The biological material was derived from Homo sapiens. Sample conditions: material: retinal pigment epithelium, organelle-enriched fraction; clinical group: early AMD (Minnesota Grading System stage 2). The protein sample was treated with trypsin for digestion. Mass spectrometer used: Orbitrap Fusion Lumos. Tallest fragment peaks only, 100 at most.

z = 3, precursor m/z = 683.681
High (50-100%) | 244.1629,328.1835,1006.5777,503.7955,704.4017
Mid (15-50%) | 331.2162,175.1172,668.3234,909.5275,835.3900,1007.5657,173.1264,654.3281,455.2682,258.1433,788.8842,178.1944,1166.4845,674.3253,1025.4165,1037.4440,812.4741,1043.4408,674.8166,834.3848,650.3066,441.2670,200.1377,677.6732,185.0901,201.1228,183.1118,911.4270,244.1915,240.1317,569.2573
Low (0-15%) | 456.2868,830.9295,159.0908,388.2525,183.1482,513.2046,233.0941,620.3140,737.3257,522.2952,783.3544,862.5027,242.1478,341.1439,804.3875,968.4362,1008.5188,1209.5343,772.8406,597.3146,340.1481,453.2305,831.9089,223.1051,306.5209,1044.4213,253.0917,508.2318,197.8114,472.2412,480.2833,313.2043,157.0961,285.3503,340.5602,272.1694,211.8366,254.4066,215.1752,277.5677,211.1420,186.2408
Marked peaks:
388.2525 → y3
244.1629 → y4++
812.4741 → y7
909.5275 → y8
455.2682 → y8++
1006.5777 → y9
503.7955 → y9++
830.9295 → y15++
1043.4408 → b9
258.1433 → y2-NH3
1025.4165 → b9-H2O
772.8406 → b14-H2O++
233.0941 → a2
677.6732 → p-H2O+++
328.1835 → DLV internal
441.2670 → DLVL internal
What it could be:
* EMKEDATTHPPPDLVLQK, 90%
Chemical formula: C89H145N23O30S
Share of listed intensity explained: 34%
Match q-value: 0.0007
Species: Homo sapiens
Observed mass: 2048.021 Da
Order taken from the database: E1-K3, E4-H9, P12-L14, L16-K18